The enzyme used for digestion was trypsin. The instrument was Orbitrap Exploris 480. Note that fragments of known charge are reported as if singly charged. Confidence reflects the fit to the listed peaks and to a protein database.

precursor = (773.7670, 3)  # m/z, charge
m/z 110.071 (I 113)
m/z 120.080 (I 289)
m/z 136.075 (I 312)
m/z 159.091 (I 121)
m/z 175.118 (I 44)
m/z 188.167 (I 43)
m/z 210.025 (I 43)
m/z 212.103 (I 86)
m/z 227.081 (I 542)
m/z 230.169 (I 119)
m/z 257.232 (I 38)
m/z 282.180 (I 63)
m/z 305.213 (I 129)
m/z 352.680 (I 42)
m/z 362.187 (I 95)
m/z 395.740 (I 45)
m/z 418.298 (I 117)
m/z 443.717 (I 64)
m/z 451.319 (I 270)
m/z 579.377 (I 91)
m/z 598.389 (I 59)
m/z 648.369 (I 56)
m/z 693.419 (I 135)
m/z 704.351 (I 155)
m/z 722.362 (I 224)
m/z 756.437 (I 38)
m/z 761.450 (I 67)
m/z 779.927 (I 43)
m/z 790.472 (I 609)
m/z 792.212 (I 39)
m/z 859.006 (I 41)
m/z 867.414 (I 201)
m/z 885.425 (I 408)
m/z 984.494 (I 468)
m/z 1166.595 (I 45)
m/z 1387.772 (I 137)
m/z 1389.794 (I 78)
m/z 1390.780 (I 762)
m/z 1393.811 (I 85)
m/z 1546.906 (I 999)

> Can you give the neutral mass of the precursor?
Applying (m/z − 1.00728) × 3 yields 2318.279 Da.

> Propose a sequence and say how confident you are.
[TMTpro]-SDQSYVISFVVPNQK[TMTpro] 99%

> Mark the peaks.
451.319 = y1, 579.377 = y2, 693.419 = y3, 790.472 = y4, 395.740 = y4(2+), 722.362 = b4, 885.425 = b5, 984.494 = b6, 704.351 = b4-H2O, 867.414 = b5-H2O, 1166.595 = b8-H2O, 212.103 = int PN, 120.080 = imm(F), 136.075 = imm(Y), 305.213 = cleaved tag

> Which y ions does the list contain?
y1, y2, y3 and y4.

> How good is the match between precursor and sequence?
m/z calculated: 773.7662. Resulting error: +1.0 ppm.

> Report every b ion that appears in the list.
b4, b5 and b6.